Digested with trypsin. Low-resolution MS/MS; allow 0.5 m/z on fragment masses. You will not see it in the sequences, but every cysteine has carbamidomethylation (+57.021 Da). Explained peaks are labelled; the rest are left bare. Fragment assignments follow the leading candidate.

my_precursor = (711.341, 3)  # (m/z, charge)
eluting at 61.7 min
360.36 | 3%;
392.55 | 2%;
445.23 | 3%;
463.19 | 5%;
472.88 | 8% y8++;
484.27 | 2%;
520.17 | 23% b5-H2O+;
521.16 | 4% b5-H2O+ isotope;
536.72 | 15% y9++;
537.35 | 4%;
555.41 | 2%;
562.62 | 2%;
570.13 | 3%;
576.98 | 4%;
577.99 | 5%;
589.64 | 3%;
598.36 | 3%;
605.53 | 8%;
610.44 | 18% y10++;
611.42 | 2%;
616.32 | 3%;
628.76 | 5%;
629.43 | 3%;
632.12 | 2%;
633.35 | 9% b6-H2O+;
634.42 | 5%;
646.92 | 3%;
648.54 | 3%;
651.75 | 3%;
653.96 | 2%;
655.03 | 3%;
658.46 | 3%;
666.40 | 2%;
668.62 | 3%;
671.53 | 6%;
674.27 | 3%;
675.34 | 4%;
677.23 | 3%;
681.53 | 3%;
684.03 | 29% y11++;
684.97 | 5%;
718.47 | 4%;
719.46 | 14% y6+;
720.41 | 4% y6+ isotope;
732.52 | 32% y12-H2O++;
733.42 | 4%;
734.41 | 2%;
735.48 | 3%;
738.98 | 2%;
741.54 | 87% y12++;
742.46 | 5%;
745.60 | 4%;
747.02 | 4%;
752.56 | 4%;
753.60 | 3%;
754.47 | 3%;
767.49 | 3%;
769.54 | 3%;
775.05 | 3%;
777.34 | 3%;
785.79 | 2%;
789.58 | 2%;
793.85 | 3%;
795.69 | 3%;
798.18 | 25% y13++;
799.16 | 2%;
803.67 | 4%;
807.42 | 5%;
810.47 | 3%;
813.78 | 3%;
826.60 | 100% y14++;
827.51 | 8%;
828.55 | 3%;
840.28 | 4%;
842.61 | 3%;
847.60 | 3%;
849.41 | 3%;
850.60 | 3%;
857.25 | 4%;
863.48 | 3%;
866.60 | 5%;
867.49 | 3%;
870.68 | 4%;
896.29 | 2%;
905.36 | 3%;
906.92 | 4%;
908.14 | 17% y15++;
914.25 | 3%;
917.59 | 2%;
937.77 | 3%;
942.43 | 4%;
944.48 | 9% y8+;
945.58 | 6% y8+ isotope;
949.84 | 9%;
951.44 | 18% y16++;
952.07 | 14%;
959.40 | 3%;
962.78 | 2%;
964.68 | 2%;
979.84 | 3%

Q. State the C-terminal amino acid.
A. It is arginine (R).

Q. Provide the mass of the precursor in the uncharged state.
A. The neutral mass is 2131.001 Da, from (m/z − 1.00728) × 3.

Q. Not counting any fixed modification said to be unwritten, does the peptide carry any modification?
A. Reportable modification: yes; formylation on S7.

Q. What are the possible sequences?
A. ETSYGLS(+27.99)FFKPQPGNFER
Probability: 90%
Alternative assignments: none

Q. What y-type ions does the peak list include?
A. y6, y8, y9, y10, y11, y12, y13, y14, y15 and y16.

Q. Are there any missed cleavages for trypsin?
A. The peptide contains none.